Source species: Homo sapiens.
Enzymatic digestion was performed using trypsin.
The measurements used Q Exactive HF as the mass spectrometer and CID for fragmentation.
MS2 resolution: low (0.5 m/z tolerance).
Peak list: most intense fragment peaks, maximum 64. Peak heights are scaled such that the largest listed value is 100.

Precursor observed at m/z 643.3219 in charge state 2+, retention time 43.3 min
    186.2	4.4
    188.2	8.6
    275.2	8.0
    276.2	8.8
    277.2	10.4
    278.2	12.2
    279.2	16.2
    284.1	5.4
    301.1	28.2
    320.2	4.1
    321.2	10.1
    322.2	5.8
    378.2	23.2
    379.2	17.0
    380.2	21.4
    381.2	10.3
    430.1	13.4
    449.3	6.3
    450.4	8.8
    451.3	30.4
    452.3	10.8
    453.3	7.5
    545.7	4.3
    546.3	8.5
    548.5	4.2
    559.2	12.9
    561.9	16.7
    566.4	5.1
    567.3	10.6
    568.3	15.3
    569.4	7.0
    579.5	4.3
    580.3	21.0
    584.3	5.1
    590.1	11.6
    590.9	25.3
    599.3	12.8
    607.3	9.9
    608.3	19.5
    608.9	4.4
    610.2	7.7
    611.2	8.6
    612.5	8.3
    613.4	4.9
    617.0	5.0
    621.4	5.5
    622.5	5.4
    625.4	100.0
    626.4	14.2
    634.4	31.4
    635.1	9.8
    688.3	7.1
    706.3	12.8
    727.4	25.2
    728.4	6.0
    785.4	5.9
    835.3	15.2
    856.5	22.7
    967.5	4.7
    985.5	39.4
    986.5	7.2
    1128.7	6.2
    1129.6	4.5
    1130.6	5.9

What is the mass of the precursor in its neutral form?
Take the m/z, subtract 1.00728, multiply what remains by 2, and you get 1284.629 Da.

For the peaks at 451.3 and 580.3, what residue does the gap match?
With a residue mass of 129.0, glutamate (E) matches the gap of 129.0.

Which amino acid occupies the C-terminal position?
It is lysine (K).

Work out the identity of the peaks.
y1	451.3
y2	580.3
y3	727.4
y4	856.5
y5	985.5
y6^2	561.9
b2	301.1
b3	430.1
b4	559.2
b5	706.3
b6	835.3
y5-H2O	967.5
b2-NH3	284.1
b5-H2O	688.3
parent-H2O^2	634.4
y1 isotope	452.3
y3 isotope	728.4
y5 isotope	986.5

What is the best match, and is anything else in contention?
YHEEFEK[+304.2071] (confident)

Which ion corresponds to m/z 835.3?
Identity of m/z 835.3: b6 - the first 6 residues (YHEEFE), charge 1+.

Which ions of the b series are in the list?
b2, b3, b4, b5 and b6.

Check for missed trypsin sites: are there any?
No missed sites.